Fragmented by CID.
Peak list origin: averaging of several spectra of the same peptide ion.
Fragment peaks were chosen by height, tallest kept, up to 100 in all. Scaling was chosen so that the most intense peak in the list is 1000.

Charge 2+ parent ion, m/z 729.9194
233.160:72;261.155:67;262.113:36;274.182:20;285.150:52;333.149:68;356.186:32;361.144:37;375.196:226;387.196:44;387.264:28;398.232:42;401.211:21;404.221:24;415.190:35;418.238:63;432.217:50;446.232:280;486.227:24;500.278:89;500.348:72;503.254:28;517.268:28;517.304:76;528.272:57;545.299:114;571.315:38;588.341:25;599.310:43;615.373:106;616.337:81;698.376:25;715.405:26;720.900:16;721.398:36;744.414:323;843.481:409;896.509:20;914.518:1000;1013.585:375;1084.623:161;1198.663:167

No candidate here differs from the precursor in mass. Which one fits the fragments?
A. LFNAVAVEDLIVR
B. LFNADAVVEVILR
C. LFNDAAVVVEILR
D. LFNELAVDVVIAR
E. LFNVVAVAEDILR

Choice A, LFNAVAVEDLIVR.

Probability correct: 99%
Peak identities: a2+ = 233.16, b2+ = 261.16, internal-FN = 262.11, y2+ = 274.18, internal-NAV = 285.15, internal-FNA = 333.15, internal-NAVA = 356.19, b3+ = 375.20, y3+ = 387.26, a4+ = 418.24, internal-FNAV = 432.22, b4+ = 446.23, y4+ = 500.35, a5+ = 517.30, b5-NH3+ = 528.27, b5+ = 545.30, a6+ = 588.34, b6-NH3+ = 599.31, y5+ = 615.37, b6+ = 616.34, b7-NH3+ = 698.38, b7+ = 715.41, prec-H2O++ = 720.90, prec-NH3++ = 721.40, y6+ = 744.41, y7+ = 843.48, y8-H2O+ = 896.51, y8+ = 914.52, y9+ = 1013.59, y10+ = 1084.62, y11+ = 1198.66